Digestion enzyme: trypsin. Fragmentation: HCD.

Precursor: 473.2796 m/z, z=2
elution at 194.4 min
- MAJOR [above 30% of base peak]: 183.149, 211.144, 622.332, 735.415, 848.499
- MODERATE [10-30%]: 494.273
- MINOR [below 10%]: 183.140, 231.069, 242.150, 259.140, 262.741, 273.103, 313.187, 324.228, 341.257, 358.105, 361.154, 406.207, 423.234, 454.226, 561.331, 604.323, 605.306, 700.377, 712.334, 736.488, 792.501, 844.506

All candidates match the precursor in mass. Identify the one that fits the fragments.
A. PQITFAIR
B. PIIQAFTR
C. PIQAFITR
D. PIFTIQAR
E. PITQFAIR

Best fit: B

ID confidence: 99%
Peak labels:
- 735.415: y6
- 183.149: a2
- 211.144: b2
- 622.332: y5
- 848.499: y7
- 494.273: y4
- 605.306: y5-NH3
- 259.140: y2-NH3
- 242.150: internal IQ
- 406.207: y3-NH3
- 423.234: y3
- 604.323: y5-H2O
- 324.228: b3
- 313.187: internal IQA